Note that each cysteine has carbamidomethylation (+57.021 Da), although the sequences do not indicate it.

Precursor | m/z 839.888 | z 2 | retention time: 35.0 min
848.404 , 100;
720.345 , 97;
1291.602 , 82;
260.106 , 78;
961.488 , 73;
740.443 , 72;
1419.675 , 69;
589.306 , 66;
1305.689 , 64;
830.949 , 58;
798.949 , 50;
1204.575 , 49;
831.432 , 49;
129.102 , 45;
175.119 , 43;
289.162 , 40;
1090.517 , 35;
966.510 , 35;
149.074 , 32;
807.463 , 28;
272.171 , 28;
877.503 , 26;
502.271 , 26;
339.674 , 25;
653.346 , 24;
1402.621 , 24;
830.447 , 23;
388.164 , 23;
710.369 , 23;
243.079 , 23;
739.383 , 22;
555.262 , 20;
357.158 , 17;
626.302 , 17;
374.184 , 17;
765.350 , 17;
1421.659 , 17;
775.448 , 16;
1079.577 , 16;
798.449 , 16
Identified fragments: {"175.119": "y1+", "289.162": "y2+", "502.271": "y4+", "589.306": "y5+", "720.345": "y6+", "848.404": "y7+", "961.488": "y8+", "1090.517": "y9+", "1204.575": "y10+", "1291.602": "y11+", "1419.675": "y12+", "260.106": "b2+", "388.164": "b3+", "1402.621": "y12-NH3+", "765.350": "y13-H2O++", "243.079": "b2-NH3+"}
Best match: MQQSNELQMSNVNR (99%)
Modifications: none
Chemical formula: C65H111N23O25S2
Intensity explained: 53%
Cleavages seen: 11 of 13
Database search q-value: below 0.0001
Measured neutral mass: 1677.761 Da
Order not fixed by the main ion series: M1-Q2, N11-V12

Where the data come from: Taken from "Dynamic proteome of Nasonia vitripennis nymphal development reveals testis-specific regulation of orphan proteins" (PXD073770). The sample under study is from Nasonia vitripennis. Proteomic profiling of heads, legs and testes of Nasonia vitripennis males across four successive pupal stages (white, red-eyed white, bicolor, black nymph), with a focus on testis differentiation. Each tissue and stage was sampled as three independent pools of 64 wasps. The sample was digested using trypsin. Instrument | Q Exactive HF.